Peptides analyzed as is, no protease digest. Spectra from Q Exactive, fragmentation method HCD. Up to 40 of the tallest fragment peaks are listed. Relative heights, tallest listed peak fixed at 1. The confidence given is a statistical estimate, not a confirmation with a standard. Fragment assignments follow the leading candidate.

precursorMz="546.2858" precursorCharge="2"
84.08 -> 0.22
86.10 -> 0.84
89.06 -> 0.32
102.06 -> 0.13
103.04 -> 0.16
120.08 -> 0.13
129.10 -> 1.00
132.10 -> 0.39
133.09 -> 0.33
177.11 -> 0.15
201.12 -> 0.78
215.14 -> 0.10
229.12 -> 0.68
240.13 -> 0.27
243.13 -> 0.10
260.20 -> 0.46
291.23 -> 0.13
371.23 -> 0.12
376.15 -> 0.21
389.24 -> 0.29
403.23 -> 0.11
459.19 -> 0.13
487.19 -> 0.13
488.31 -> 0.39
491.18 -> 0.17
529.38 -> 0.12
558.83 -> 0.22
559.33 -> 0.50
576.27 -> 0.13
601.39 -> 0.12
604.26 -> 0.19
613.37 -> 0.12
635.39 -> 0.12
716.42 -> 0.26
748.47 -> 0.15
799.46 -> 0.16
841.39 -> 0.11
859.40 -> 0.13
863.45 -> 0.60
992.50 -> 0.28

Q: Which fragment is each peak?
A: 132.10: y1, 260.20: y2, 389.24: y3, 488.31: y4, 601.39: y5, 716.42: y6, 863.45: y7, 992.50: y8, 229.12: b2, 376.15: b3, 491.18: b4, 604.26: b5, 371.23: y3-H2O, 799.46: y7-CH4SO, 201.12: a2, 576.27: a5, 84.08: K-NH3 immonium, 86.10: L/I immonium, 102.06: E immonium

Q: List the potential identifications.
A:
1. VEM[Oxidation]DIVEKL: near certain

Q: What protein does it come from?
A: Kinesin-associated protein 3 (KIFAP3, Q92845), residues 341 to 349.

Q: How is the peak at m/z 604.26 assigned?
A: m/z 604.26 represents b5, namely the first 5 residues (VEMDI), charge 1+.

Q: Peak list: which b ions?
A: b2, b3, b4 and b5.

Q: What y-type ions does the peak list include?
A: y1, y2, y3, y4, y5, y6, y7 and y8.